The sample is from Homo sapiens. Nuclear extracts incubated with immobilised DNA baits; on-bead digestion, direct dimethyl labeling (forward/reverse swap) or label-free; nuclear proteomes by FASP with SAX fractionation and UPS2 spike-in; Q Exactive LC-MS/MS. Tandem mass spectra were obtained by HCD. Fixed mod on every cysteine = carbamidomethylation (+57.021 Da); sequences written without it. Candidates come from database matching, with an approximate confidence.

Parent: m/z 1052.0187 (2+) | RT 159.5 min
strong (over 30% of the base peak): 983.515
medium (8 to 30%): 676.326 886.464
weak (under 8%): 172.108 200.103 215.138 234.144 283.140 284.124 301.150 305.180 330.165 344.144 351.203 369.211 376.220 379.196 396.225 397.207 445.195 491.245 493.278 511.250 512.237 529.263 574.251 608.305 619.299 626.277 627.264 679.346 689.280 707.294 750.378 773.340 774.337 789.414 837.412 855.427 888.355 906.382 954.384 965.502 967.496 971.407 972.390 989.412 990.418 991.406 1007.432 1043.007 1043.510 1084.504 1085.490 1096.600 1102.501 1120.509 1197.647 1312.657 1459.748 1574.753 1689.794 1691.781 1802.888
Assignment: QATLDDFDTLPPLGQDAASK (firm)
Mods: none; Elemental formula: C91H143N23O34; Monoisotopic mass: 2102.0168 Da; Cleavages seen: 17 of 19; Order taken from the database: Q1-A2, S19-K20
Marked peaks:
a2: 172.108
b2: 200.103
int(TL): 215.138
y2: 234.144
b3-H2O: 283.140
b3-NH3: 284.124
b3: 301.150
y3: 305.180
int(TLD): 330.165
int(LDD): 344.144
y4: 376.220
b4-H2O: 396.225
b4-NH3: 397.207
int(TLDD): 445.195
y5: 491.245
int(PPLGQ): 493.278
b5-H2O: 511.250
b5-NH3: 512.237
b5: 529.263
int(PPLGQD): 608.305
y6: 619.299
b6-H2O: 626.277
b6-NH3: 627.264
y7: 676.326
b7-H2O: 773.340
b7-NH3: 774.337
y8: 789.414
y9: 886.464
b8: 906.382
y10-H2O: 965.502
y10: 983.515
b9-H2O: 989.412
b9-NH3: 990.418
b9: 1007.432
prec-H2O^2: 1043.007
prec-NH3^2: 1043.510
y11: 1096.600
b10-H2O: 1102.501
b10: 1120.509
y12: 1197.647
y13: 1312.657
y14: 1459.748
y15: 1574.753
y16: 1689.794
y17: 1802.888